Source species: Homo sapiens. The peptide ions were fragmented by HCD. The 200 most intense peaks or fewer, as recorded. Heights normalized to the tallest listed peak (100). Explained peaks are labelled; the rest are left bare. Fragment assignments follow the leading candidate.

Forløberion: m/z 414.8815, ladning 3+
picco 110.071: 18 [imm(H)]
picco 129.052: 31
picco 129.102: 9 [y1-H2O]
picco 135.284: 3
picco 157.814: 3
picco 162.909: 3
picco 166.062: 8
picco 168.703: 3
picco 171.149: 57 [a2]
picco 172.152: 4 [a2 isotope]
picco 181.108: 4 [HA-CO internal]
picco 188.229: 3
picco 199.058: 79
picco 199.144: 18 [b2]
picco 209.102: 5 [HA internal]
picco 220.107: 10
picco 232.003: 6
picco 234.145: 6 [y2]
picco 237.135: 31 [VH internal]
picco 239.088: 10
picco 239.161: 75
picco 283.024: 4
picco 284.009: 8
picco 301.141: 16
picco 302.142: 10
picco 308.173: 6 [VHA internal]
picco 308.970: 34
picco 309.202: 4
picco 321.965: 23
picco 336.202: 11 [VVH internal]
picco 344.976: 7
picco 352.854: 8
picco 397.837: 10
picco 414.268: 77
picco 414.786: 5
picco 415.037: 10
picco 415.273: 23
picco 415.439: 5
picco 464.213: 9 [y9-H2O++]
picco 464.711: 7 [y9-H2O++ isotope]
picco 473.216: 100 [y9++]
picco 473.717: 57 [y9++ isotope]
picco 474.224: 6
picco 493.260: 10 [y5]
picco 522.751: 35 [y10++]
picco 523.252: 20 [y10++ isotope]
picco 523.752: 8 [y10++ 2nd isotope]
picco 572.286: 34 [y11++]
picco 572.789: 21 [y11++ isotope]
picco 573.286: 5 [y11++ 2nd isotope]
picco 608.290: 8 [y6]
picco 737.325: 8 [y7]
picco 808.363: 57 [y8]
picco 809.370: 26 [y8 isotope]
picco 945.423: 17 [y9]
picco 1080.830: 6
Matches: {"VVVHAEDGTTSK": 0.99}
PTMs: none
Chemical formula: C52H87N15O20
Calculated monoisotopic mass: 1241.6252 Da
Precursor error: -2.0 ppm
Intensity explained: 55%
Source protein: ATP synthase F(1) complex subunit delta, mitochondrial (ATP5F1D, P30049)
Protein positions: 85-96
Species: Homo sapiens
Order taken from the database: G8-T10, S11-K12